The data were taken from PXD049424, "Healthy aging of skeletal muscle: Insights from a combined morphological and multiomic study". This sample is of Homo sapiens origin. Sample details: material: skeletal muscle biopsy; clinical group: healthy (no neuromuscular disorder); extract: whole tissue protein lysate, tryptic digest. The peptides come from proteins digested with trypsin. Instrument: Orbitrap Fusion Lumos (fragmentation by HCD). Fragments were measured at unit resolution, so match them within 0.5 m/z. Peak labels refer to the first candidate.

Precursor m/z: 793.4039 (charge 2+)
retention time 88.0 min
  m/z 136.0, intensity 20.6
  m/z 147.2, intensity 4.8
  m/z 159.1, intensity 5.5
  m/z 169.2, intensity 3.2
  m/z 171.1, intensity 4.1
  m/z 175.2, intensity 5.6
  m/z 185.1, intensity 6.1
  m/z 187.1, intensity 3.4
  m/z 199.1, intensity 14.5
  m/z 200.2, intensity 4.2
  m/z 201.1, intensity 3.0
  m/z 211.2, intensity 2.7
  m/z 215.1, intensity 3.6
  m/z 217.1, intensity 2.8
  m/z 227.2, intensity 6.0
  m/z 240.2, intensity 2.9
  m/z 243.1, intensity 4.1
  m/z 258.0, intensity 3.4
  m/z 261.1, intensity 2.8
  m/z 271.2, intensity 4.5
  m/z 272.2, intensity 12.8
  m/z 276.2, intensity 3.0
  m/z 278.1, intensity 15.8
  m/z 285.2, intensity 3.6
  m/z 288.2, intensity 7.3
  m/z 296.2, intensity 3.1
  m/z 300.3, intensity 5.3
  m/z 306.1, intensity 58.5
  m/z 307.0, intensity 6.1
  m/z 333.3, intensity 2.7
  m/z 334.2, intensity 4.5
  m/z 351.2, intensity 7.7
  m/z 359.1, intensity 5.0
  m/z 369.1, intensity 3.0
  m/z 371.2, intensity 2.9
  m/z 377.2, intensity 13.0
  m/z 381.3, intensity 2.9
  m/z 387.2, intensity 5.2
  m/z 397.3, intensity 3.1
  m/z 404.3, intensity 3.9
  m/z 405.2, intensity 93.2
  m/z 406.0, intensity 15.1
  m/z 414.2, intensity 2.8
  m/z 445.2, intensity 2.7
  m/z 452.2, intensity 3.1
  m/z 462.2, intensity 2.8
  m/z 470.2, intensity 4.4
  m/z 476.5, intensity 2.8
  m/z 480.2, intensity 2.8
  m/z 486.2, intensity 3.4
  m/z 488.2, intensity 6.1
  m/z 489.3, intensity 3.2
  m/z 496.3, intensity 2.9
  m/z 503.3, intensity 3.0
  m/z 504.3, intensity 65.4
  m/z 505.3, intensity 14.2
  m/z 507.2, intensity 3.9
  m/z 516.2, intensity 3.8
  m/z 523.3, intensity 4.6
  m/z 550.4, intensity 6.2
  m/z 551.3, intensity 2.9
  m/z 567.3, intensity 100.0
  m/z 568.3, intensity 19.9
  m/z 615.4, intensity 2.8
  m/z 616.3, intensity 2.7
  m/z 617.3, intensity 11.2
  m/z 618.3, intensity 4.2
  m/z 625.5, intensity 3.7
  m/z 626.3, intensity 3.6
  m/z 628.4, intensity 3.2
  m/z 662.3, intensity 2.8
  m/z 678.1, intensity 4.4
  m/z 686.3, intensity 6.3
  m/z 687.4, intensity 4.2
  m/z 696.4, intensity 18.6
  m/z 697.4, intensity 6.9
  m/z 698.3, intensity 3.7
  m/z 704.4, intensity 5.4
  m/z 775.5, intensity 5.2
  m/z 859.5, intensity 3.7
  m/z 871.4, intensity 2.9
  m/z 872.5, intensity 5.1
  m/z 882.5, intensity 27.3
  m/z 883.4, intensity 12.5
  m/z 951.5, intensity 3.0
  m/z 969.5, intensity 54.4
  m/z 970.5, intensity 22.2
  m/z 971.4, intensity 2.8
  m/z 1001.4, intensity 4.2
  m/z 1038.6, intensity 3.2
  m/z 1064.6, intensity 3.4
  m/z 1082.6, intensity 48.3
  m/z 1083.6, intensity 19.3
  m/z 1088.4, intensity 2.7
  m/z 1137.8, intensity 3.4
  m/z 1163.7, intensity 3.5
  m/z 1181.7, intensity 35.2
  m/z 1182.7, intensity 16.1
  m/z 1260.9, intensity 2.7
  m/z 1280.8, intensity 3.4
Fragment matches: {"175.2": "y1 +R", "272.2": "y2 +P", "470.2": "y4 +PT", "567.3": "y5 +P", "696.4": "y6 +E", "882.5": "y7 +W", "969.5": "y8 +S", "1082.6": "y9 +L", "1181.7": "y10 +V", "1280.8": "y11 +V", "306.1": "b2 +(fo)-NY", "405.2": "b3 +V", "504.3": "b4 +V", "617.3": "b5 +L", "704.4": "b6 +S", "452.2": "y4-H2O", "951.5": "y8-H2O", "1064.6": "y9-H2O", "1163.7": "y10-H2O", "387.2": "b3-H2O", "486.2": "b4-H2O", "686.3": "b6-H2O", "872.5": "b7-H2O", "278.1": "a2", "377.2": "a3", "136.0": "Y immonium", "159.1": "W immonium", "406.0": "b3 iso1", "505.3": "b4 iso1", "568.3": "y5 iso1", "618.3": "b5 iso1", "697.4": "y6 iso1", "883.4": "y7 iso1", "970.5": "y8 iso1", "1083.6": "y9 iso1", "1182.7": "y10 iso1"}
Putative IDs:
- (fo)-NYVVLSWEPPTPR (0.90)
Mods: formylation on the N-terminus | Calculated monoisotopic mass: 1584.7936 Da | Precursor mass error: -0.2 ppm | Backbone bonds with an ion: 10 of 12 | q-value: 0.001 | Taxon: Homo sapiens | Measured neutral mass: 1584.793 Da | Order not shown by the fragments: N1-Y2, P10-T11